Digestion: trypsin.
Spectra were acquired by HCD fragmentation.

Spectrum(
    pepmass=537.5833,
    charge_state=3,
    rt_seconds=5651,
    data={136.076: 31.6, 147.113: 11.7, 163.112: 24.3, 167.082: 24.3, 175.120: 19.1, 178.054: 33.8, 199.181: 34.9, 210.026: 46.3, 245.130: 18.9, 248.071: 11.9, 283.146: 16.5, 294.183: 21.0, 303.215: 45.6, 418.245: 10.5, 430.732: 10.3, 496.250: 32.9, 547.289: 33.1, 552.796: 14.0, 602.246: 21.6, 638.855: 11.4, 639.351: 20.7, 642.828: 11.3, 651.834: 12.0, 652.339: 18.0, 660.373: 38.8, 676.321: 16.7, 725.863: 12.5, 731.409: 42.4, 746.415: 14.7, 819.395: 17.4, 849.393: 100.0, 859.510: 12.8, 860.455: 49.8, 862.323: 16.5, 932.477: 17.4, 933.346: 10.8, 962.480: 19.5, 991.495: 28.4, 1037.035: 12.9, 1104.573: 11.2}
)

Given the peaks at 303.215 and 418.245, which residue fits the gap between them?
Gap 115.030: aspartate (D), residue mass 115.027.

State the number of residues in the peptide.
13 residues in total.

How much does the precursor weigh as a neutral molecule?
1609.728 Da. Working: subtract the proton mass 1.00728 from the m/z, then multiply by 3.

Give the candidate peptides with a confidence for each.
QMSC[Carbamidomethyl]LMEALEDKR
Match confidence: 0.99

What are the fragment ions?
175.120: y1
248.071: int. SC[Carbamidomethyl]
303.215: y2
418.245: y3
430.732: y7 2+
496.250: y8 2+
547.289: y4
552.796: y9 2+
602.246: b5-H2O
660.373: y5
676.321: y11 2+
731.409: y6
860.455: y7
862.323: b7-H2O
991.495: y8
1104.573: y9

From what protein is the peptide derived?
Golgi apparatus protein 1 (GLG1, Q92896), residues 1089 to 1101.